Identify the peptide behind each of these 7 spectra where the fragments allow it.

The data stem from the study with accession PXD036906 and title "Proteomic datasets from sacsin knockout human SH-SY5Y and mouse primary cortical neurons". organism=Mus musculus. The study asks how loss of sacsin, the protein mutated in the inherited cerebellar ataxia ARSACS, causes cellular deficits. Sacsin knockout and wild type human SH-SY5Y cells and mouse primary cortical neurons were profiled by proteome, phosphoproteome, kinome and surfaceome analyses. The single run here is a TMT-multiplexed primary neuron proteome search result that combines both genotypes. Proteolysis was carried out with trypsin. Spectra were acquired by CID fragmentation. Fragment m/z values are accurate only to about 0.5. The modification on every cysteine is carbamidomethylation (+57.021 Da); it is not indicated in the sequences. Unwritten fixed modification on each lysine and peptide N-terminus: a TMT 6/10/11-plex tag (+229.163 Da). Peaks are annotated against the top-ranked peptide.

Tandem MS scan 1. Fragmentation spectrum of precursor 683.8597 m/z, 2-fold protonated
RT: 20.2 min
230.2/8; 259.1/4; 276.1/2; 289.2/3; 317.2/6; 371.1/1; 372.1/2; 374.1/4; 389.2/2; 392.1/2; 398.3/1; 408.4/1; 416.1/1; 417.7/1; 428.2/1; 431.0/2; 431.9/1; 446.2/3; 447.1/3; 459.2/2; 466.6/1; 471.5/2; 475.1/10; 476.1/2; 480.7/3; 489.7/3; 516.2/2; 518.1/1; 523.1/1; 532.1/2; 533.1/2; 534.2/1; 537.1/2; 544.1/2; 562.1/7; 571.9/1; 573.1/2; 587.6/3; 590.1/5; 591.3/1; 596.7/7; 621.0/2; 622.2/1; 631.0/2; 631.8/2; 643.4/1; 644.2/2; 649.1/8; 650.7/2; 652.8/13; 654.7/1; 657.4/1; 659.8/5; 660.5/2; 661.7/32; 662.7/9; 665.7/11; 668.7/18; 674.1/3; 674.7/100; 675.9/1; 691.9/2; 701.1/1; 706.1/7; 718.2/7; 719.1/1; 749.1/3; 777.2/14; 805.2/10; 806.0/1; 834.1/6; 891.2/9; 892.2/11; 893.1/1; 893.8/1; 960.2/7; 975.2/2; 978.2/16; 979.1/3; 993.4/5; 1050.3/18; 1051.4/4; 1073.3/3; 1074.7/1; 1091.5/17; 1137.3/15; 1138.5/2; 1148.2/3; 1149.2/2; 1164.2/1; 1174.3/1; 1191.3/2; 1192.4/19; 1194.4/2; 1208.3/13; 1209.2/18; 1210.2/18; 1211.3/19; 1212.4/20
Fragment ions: 590.1 y6, 718.2 y8, 805.2 y9, 892.2 y10, 993.4 y11, 1050.3 y12, 317.2 b1, 374.1 b2, 475.1 b3, 562.1 b4, 649.1 b5, 706.1 b6, 777.2 b7, 834.1 b8, 891.2 b9, 978.2 b10, 1091.5 b11, 1192.4 b12, 573.1 y6-NH3, 644.2 y7-NH3, 544.1 b4-H2O, 960.2 b10-H2O, 1073.3 b11-H2O, 289.2 a1, 447.1 a3, 674.7 p-H2O^2+, 719.1 y8 isotope, 806.0 y9 isotope, 893.1 y10 isotope, 979.1 b10 isotope, 1051.4 y12 isotope
Best hit: SGTSSGAGGSITR (0.99)
PTMs: only the fixed ones | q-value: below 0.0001

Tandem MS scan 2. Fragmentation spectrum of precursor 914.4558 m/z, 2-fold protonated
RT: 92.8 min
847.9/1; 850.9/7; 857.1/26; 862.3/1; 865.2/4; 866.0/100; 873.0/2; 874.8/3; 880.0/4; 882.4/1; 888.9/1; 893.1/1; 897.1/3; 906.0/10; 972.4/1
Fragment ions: 857.1 y7, 866.0 p-H3PO4^2+
Best hit: NENVATLSVSS(+79.97)LER (0.15) or NENVATLS(+79.97)VSSLER (0.15) or NENVATLSVS(+79.97)SLER (0.15) or NENVAT(+79.97)LSVSSLER (0.10) or something else (0.45)

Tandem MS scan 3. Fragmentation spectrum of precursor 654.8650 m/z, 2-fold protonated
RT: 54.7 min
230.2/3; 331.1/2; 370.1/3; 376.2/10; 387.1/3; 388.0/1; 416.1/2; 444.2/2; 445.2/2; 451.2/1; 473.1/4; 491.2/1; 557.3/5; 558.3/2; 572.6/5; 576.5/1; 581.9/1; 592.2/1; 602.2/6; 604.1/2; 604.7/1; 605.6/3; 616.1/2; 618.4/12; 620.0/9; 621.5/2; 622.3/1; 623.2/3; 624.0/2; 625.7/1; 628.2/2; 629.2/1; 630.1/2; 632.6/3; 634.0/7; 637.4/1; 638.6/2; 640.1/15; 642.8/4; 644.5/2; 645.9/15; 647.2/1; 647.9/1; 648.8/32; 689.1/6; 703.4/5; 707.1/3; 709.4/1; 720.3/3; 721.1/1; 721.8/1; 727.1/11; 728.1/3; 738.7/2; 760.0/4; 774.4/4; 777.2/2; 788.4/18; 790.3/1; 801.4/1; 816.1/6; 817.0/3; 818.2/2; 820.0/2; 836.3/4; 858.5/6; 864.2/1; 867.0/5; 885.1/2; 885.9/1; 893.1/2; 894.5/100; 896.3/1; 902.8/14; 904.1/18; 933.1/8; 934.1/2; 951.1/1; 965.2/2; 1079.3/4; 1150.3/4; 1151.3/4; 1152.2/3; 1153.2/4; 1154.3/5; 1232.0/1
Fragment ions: 376.2 y1, 620.0 y3, 707.1 y4, 836.3 y5, 473.1 b2, 689.1 b4, 933.1 b6, 645.9 p-H2O^2+, 934.1 b6 isotope
Best hit: NEESMLK (0.90)
PTMs: only the fixed ones | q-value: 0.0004

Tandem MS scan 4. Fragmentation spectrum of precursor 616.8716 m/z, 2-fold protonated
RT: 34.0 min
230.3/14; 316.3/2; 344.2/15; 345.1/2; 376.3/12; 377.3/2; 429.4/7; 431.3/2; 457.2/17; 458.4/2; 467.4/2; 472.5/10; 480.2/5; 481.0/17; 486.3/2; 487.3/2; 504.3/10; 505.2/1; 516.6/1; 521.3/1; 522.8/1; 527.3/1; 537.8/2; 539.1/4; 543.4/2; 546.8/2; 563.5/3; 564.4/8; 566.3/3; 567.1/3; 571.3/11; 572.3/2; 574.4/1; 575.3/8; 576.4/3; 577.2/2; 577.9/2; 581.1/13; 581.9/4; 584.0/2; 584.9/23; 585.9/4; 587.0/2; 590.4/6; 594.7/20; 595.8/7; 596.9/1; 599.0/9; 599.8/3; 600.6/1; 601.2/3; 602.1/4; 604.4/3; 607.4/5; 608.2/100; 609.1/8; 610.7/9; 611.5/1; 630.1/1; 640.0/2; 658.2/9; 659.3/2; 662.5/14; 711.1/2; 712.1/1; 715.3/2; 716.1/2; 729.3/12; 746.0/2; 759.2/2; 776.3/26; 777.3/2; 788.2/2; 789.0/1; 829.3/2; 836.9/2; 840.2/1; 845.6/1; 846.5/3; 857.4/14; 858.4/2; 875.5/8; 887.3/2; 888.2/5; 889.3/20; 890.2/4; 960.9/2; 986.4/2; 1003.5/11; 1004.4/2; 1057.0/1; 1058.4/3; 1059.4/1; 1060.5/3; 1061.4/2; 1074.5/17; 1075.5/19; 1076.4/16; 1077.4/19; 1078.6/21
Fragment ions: 376.3 y1, 504.3 y2, 575.3 y3, 662.5 y4, 776.3 y5, 889.3 y6, 344.2 b1, 457.2 b2, 571.3 b3, 658.2 b4, 729.3 b5, 857.4 b6, 316.3 a1, 429.4 a2, 543.4 a3, 608.2 p-H2O^2+, 377.3 y1 isotope, 458.4 b2 isotope, 505.2 y2 isotope, 572.3 b3 isotope, 576.4 y3 isotope, 659.3 b4 isotope, 777.3 y5 isotope, 858.4 b6 isotope, 890.2 y6 isotope
Best hit: NLNSAQK (0.99)
PTMs: only the fixed ones | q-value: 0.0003

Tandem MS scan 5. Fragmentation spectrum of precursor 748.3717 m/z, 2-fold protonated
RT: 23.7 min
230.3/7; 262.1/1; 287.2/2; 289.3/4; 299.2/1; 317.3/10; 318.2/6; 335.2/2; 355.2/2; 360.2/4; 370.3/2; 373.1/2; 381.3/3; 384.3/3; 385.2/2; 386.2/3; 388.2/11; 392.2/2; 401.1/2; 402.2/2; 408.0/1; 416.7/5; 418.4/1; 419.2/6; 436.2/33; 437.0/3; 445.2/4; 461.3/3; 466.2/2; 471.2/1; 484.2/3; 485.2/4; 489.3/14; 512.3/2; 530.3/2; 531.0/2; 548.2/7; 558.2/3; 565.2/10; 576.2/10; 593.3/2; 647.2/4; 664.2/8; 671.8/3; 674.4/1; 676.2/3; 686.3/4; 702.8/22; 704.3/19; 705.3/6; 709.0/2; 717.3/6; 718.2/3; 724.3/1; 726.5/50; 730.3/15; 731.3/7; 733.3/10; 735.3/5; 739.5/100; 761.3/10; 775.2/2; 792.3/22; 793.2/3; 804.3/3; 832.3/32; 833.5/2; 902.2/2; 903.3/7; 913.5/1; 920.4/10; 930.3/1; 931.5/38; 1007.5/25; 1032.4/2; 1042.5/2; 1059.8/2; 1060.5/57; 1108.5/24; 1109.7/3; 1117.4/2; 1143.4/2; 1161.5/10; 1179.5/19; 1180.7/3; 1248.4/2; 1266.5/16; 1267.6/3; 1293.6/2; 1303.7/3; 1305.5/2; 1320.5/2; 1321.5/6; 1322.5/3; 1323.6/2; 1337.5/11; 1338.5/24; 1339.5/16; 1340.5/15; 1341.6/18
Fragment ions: 335.2 y2, 436.2 y3, 565.2 y4, 664.2 y5, 735.3 y6, 792.3 y7, 920.4 y8, 1007.5 y9, 1108.5 y10, 1179.5 y11, 317.3 b1, 388.2 b2, 489.3 b3, 576.2 b4, 704.3 b5, 761.3 b6, 832.3 b7, 931.5 b8, 1060.5 b9, 1161.5 b10, 1321.5 b11, 419.2 y3-NH3, 647.2 y5-NH3, 717.3 y6-H2O, 903.3 y8-NH3, 558.2 b4-H2O, 686.3 b5-H2O, 1303.7 b11-H2O, 289.3 a1, 360.2 a2, 461.3 a3, 739.5 p-H2O^2+, 437.0 y3 isotope, 705.3 b5 isotope, 793.2 y7 isotope, 833.5 b7 isotope, 1109.7 y10 isotope, 1180.7 y11 isotope, 1322.5 b11 isotope
Best hit: SATSQGAVETCR (0.99)
PTMs: only the fixed ones | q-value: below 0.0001

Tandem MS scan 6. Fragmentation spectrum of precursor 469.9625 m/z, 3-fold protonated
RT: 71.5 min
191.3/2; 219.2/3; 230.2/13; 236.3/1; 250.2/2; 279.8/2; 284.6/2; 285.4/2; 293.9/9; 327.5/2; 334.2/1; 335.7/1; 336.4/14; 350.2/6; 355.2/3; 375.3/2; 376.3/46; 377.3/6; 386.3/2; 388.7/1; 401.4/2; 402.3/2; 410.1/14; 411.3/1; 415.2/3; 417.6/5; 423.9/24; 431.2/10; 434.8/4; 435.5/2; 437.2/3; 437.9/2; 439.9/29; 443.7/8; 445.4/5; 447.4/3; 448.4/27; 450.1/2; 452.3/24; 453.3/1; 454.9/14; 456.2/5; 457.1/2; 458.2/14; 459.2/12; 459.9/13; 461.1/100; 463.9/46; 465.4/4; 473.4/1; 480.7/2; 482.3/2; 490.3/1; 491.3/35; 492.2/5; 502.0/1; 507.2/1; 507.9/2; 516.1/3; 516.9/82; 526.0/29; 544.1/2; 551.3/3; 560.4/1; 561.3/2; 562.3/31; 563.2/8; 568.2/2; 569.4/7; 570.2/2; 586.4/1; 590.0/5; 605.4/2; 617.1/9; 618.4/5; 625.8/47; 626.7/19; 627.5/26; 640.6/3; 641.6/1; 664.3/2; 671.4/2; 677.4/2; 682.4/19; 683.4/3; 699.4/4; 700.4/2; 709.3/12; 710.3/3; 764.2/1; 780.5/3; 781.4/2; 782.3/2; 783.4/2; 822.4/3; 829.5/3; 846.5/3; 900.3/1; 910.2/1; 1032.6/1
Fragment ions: 376.3 y1, 491.3 y2, 562.3 y3, 709.3 y4, 355.2 y4^2+, 822.4 y5, 386.3 b1, 293.9 b3^2+, 699.4 b4, 350.2 b4^2+, 846.5 b5, 423.9 b5^2+, 516.9 b7^2+, 569.4 b3-NH3, 682.4 b4-NH3, 829.5 b5-NH3, 463.9 p-H2O^3+, 377.3 y1 isotope, 492.2 y2 isotope, 563.2 y3 isotope, 570.2 b3-NH3 isotope, 683.4 b4-NH3 isotope, 700.4 b4 isotope, 710.3 y4 isotope
Best hit: RLSIFADK (0.99)
PTMs: only the fixed ones | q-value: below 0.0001

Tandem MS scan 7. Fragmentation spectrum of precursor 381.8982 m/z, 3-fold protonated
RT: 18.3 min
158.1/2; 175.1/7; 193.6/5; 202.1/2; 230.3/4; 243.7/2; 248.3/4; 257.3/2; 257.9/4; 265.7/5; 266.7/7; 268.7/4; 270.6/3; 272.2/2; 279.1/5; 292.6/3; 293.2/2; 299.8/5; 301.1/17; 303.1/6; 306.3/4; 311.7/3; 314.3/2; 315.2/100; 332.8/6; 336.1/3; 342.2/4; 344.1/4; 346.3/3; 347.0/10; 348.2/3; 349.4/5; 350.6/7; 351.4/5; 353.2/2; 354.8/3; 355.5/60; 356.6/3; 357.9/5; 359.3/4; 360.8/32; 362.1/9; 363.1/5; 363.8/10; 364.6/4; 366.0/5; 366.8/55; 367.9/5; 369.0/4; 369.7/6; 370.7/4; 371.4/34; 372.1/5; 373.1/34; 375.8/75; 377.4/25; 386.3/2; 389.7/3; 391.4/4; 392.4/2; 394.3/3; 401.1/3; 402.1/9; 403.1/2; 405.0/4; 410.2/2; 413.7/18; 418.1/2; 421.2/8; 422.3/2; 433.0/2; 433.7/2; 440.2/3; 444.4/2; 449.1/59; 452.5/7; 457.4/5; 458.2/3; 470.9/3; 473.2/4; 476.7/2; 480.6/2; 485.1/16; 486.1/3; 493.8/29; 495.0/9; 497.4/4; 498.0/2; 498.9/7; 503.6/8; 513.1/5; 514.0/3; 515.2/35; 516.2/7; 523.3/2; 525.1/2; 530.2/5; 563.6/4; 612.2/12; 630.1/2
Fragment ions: 175.1 y1, 402.1 y3, 515.2 y4, 386.3 b1, 315.2 b3^2+, 485.1 b6^2+, 375.8 p-H2O^3+, 403.1 y3 isotope, 516.2 y4 isotope
Best hit: RQDLVQR (0.60) or GDAGVALRR (0.10) or something else (0.30)